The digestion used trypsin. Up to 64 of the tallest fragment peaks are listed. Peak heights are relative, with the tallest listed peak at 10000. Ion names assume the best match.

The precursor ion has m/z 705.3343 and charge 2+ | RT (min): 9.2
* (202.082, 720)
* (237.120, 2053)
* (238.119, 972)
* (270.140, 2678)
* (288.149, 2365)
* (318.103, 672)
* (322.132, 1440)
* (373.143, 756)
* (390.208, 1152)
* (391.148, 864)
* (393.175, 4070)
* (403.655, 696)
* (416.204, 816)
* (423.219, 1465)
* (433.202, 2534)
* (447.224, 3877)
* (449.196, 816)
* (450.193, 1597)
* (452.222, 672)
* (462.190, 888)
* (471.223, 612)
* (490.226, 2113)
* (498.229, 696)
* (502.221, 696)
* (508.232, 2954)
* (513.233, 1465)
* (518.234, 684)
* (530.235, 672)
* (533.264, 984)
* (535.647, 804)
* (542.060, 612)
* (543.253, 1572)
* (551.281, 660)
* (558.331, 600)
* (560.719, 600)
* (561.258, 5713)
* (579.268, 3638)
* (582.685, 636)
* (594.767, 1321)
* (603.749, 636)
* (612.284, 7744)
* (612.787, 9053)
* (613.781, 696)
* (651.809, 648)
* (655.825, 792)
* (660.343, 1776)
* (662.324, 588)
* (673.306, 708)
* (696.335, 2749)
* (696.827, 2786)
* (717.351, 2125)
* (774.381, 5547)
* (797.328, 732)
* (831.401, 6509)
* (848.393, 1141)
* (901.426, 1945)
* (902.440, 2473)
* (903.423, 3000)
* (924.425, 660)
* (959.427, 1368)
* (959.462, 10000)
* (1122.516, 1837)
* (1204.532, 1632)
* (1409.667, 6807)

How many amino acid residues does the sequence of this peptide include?
Length: 15 residues.

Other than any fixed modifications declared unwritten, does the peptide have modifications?
No, none.

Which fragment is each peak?
390.208 y3 +TNR, 447.224 y4 +G, 660.343 y6 +NV, 717.351 y7 +G, 774.381 y8 +G, 831.401 y9 +G, 416.204 y9^2+, 902.440 y10 +A, 959.462 y11 +G, 1122.516 y12 +Y, 612.284 y13^2+ +T, 288.149 b3 +SVT, 508.232 b5 +YG, 579.268 b6 +A, 471.223 y11-H2O^2+, 270.140 b3-H2O, 433.202 b4-H2O, 490.226 b5-H2O, 561.258 b6-H2O, 551.281 a6, 696.335 parent-H2O^2+, 696.827 parent-NH3^2+, 1409.667 parent, 393.175 internal TYGA, 612.787 y13^2+ 13C

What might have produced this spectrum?
SVTYGAGGGNVGTNR - 0.99

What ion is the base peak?
m/z 959.462 is assigned as y11, that is, the last 11 residues (GAGGGNVGTNR), charge 1+.

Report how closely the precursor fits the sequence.
Theoretical m/z 705.3420; mass error -11.0 ppm.

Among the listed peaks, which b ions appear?
b3, b5 and b6.

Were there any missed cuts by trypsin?
Zero.